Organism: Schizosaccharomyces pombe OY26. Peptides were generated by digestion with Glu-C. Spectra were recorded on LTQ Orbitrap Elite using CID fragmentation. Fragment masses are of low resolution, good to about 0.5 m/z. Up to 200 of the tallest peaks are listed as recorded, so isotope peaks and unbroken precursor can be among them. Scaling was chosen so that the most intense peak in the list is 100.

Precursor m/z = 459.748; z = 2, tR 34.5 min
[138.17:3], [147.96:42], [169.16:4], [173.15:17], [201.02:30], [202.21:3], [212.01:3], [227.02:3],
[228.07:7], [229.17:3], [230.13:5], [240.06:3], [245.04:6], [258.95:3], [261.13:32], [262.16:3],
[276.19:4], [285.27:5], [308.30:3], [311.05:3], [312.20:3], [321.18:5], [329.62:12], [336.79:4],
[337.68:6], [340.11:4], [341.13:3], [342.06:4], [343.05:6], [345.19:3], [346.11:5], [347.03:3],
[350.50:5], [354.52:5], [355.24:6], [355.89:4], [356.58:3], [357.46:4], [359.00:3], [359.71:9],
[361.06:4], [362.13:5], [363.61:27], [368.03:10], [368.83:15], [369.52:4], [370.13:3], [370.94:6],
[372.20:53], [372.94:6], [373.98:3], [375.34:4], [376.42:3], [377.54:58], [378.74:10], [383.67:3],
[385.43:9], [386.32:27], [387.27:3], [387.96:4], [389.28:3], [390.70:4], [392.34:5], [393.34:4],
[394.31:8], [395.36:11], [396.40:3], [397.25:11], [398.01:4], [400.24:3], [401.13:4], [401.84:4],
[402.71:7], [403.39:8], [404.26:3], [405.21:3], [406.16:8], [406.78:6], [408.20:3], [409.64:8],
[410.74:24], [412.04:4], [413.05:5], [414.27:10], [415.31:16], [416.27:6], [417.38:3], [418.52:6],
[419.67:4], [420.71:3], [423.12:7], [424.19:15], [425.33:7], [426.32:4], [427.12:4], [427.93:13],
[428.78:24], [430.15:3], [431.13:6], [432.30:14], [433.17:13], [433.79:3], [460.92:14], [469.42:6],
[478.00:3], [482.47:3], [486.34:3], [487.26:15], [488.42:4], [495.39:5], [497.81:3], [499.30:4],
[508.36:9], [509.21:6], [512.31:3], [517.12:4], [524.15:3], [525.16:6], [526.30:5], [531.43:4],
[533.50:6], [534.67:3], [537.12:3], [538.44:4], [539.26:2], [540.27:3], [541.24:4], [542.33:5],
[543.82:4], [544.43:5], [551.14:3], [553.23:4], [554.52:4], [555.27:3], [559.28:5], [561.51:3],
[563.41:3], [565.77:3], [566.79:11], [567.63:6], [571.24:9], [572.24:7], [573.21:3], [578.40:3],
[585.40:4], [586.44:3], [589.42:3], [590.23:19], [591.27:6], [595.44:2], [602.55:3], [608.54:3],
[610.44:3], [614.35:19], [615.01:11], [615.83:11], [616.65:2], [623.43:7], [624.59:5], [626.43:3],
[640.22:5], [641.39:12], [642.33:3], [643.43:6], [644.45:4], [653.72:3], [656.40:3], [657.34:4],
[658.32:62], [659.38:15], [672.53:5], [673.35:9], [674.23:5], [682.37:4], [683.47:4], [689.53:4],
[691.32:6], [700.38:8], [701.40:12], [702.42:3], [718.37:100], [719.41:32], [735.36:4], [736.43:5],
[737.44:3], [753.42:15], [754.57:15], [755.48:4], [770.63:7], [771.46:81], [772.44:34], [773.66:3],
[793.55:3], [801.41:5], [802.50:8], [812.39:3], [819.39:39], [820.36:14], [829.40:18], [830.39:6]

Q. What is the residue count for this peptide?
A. Its length is 9 residues.

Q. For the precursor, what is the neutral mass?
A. 917.481 Da = 2 × (m/z − 1.00728).

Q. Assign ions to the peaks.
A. y1 (147.96); y2 (261.13); y4 (432.30); y6 (590.23); y7 (718.37); y7(2+) (359.71); y8 (819.39); b2 (201.02); b5 (487.26); b7 (658.32); b8 (771.46); y7-18 (700.38); b7-17 (641.39); b8-18 (753.42); a2 (173.15); b4 or b8(2+) (386.32); b5+i (488.42); y6+i (591.27); b7-17+i (642.33); b7+i (659.38); y7+i (719.41); b8+i (772.44); y8+i (820.36)

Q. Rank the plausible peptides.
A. VTKGTGNLE
Match confidence: 0.99

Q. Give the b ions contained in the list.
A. b2, b5, b7 and b8.